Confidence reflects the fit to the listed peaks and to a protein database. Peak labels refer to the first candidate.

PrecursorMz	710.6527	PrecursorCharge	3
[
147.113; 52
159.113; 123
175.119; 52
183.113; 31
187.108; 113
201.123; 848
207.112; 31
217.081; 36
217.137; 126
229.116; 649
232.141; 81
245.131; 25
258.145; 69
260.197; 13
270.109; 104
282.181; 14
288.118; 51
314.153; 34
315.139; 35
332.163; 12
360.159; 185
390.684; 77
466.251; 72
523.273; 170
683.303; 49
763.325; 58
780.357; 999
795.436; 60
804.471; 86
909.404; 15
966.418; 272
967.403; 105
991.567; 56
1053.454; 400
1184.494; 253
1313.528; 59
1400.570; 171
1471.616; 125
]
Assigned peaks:
y1: 175.12
y2: 232.14
y4: 466.25
y5: 523.27
y6: 683.30
y7: 780.36
y7 2+: 390.68
y8: 909.40
y9: 966.42
y10: 1053.45
y11: 1184.49
y12: 1313.53
y13: 1400.57
y14: 1471.62
b2: 229.12
b3: 360.16
y7-NH3: 763.33
a2: 201.12
a3: 332.16
int(SV-CO): 159.11
int(SV): 187.11
int(SE): 217.08
int(LM-CO): 217.14
int(LM): 245.13
int(SVA): 258.15
int(ASE-H2O): 270.11
int(ASE): 288.12
Peptide call: DLMISVASEMSGEPC[+57.0215]GPHGR
ID confidence: 99%
Modifications: carbamidomethylation on C15
Calculated mass: 2128.9340 Da
Error: +1.1 ppm
Matched intensity: 91%
Cleavages seen: 15 of 19

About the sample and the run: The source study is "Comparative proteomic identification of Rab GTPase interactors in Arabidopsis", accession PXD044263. Source organism: Arabidopsis thaliana. Experimental condition: strain: Col-0; material: roots; treatment: naphthyl acetic acid; dose: 5 µM; time: 3 days after treatment (17 days growth); medium: 0.3x Murashige and Skoog, 1% sucrose, liquid; extract: anti-GFP co-immunoprecipitation of crosslinked microsomes. The digesting enzyme was trypsin. MS instrument: Q Exactive.